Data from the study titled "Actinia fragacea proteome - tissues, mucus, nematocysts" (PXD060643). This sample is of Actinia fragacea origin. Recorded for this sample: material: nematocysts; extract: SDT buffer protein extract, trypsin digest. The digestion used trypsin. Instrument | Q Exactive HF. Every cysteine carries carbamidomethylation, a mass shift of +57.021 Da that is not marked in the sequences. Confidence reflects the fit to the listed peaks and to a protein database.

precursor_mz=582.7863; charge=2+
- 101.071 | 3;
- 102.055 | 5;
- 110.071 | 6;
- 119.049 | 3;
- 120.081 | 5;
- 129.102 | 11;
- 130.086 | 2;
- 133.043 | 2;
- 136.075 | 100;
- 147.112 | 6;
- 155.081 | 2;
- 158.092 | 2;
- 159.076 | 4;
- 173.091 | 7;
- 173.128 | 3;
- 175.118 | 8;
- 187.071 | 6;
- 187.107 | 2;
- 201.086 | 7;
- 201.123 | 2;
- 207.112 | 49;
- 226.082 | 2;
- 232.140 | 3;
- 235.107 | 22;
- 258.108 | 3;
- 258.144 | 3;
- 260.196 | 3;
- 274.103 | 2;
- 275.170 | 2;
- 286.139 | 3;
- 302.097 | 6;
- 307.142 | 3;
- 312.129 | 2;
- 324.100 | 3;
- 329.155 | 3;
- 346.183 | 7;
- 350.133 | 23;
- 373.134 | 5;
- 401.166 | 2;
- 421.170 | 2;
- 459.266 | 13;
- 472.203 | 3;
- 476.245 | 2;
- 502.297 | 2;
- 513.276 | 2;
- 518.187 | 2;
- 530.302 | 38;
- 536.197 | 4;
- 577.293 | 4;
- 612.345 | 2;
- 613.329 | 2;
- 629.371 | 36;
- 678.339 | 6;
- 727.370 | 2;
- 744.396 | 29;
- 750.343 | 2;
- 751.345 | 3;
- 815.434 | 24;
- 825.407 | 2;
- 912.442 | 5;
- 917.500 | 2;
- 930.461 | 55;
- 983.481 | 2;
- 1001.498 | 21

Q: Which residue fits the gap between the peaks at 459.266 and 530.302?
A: The gap is 71.036, which matches alanine (A), residue mass 71.037.

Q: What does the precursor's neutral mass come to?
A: 1163.558 Da [(m/z − 1.00728) × 2].

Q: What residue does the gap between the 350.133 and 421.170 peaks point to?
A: For a gap of 71.037, the match is alanine (A), with residue mass 71.037.

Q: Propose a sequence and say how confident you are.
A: YADADVALNGR (99%)

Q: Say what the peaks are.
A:
- imm. Y, 136.075
- y1-NH3, 158.092
- internal AD-CO, 159.076
- y1, 175.118
- internal AD, 187.071
- a2, 207.112
- y2, 232.140
- b2, 235.107
- internal ADA, 258.108
- internal ADV, 286.139
- internal DAD, 302.097
- y3-NH3, 329.155
- y3, 346.183
- b3, 350.133
- internal ADAD, 373.134
- internal DADV, 401.166
- b4, 421.170
- y4, 459.266
- y5-NH3, 513.276
- b5-H2O, 518.187
- y5, 530.302
- b5, 536.197
- y6-NH3, 612.345
- y6, 629.371
- y7-NH3, 727.370
- y7, 744.396
- y8, 815.434
- y9-H2O, 912.442
- y9, 930.461
- y10-H2O, 983.481
- y10, 1001.498